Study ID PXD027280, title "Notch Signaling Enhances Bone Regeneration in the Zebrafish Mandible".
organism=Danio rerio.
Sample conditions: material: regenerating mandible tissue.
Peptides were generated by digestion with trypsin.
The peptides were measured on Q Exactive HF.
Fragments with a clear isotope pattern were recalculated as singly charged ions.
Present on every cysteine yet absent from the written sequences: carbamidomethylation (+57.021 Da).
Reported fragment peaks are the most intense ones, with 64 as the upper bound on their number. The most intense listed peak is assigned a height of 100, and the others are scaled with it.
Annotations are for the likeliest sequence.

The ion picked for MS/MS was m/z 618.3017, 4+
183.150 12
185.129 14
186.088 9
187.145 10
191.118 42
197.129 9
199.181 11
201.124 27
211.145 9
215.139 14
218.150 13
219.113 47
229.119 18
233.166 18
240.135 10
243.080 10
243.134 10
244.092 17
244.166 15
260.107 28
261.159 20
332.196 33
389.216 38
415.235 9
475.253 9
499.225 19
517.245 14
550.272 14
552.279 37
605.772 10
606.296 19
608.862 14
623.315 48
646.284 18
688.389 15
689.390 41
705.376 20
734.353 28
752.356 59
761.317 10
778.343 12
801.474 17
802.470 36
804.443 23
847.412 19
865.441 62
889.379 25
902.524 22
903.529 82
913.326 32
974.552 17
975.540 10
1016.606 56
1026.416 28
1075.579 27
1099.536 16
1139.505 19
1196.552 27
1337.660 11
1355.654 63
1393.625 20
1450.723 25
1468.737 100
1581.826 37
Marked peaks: -
Leading candidate: unknown